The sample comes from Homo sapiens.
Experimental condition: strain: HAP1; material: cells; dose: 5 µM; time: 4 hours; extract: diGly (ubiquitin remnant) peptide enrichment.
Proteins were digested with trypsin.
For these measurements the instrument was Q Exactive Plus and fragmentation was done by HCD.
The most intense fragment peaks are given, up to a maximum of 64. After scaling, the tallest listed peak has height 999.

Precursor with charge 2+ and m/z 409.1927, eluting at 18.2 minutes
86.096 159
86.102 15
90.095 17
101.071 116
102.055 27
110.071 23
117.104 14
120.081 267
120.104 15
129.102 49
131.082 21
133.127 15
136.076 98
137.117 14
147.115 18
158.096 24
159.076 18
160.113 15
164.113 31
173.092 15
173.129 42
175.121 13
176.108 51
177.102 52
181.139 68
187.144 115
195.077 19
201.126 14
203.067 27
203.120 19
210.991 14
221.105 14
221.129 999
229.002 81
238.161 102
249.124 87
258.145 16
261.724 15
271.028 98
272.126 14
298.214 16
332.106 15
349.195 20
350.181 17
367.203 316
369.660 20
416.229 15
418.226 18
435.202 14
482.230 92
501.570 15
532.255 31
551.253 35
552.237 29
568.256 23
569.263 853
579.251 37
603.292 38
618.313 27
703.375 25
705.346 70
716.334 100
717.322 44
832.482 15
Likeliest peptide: TFSDEGR[Label:13C(6)] - 99%
Modifications: a heavy SILAC label on R7 | Calculated mass: 816.3709 Da | Backbone bonds with an ion: 6 of 6 | Order not fixed by the main ion series: none
Fragment ions: {"immonium E": 102.055, "immonium F": 120.081, "y1-NH3": 164.113, "y1": 181.139, "internal-SD": 203.067, "a2": 221.129, "y2": 238.161, "b2": 249.124, "y3-H2O": 349.195, "y3-NH3": 350.181, "y3": 367.203, "y4": 482.230, "y5-H2O": 551.253, "y5-NH3": 552.237, "y5": 569.263, "y6": 716.334}